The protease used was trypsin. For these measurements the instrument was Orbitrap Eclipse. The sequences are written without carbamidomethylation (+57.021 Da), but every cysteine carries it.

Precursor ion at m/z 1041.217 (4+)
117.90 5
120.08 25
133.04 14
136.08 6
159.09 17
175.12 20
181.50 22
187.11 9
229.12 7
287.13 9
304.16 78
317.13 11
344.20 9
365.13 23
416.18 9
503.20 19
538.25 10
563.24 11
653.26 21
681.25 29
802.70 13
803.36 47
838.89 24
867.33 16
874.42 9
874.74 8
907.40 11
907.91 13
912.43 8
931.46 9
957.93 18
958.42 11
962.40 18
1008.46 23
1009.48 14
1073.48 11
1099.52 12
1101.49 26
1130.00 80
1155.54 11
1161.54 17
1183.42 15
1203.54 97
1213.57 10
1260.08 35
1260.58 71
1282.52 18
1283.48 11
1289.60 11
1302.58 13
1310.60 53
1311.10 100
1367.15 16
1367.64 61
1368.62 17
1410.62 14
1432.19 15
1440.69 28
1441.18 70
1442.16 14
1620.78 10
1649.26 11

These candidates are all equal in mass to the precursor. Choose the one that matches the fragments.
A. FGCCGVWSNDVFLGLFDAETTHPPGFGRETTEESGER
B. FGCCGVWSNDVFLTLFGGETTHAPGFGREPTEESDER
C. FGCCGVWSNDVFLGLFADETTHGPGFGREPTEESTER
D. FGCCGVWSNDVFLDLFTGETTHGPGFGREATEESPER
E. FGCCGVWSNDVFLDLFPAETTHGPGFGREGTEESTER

B, i.e. FGCCGVWSNDVFLTLFGGETTHAPGFGREPTEESDER.

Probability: 0.99
Peak labels: 120.08: immonium F; 133.04: immonium C(cam); 159.09: immonium W; 175.12: y1; 287.13: y2-NH3; 304.16: y2; 317.13: int(CGV); 365.13: b3; 416.18: int(SNDV); 653.26: a6; 681.25: b6; 802.70: y22+++; 803.36: y14++; 838.89: y15++; 867.33: b7; 907.40: y16++; 957.93: y17++; 962.40: y8; 1008.46: y18++; 1101.49: y20++; 1130.00: y21++; 1183.42: b10; 1203.54: y22++; 1260.08: y23++; 1260.58: y23++ iso1; 1282.52: b11; 1310.60: y24++; 1311.10: y24++ iso1; 1367.15: y25++; 1432.19: y26-NH3++; 1440.69: y26++; 1441.18: y26++ iso1; 1649.26: b30++